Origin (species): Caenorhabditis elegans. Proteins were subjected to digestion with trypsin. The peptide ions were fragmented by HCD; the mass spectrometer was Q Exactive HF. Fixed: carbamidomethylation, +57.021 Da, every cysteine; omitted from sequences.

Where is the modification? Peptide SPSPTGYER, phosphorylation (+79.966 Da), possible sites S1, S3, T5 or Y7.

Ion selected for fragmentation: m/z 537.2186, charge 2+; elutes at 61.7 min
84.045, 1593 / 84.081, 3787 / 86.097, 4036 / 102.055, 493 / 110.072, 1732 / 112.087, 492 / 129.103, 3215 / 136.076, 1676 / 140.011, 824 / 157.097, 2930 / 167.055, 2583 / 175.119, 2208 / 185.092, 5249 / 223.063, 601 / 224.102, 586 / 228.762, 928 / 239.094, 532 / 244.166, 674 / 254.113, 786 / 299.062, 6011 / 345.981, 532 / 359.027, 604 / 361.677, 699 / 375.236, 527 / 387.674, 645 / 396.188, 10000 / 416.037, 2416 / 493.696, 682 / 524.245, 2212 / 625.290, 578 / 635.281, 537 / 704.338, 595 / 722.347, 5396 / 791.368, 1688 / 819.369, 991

Localization to S3 is in line with b2 at 185.092 and y8++ at 493.696; localization to S1 is not. With the modification on S3 there is a fit to y6++ at 361.677, y5 at 625.290 and y6 at 722.347; with it on T5 there is not. Ion evidence (y6++ at 361.677, y4 at 524.245 and y6 at 722.347) fits S3, not Y7. S3 bears the modification, and the peptide is SPS[Phospho]PTGYER.

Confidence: 99%
Peaks accounted for: 396.188 (y7-H3PO4++) | 722.347 (y6) | 185.092 (b2) | 157.097 (a2) | 524.245 (y4) | 175.119 (y1) | 791.368 (y7-H3PO4) | 136.076 (Imm-Y) | 84.045 (Imm-E-H2O) | 254.113 (b3-H3PO4) | 361.677 (y6++) | 493.696 (y8++) | 704.338 (y6-H2O) | 625.290 (y5) | 102.055 (Imm-E) | 112.087 (Imm-R-NH3)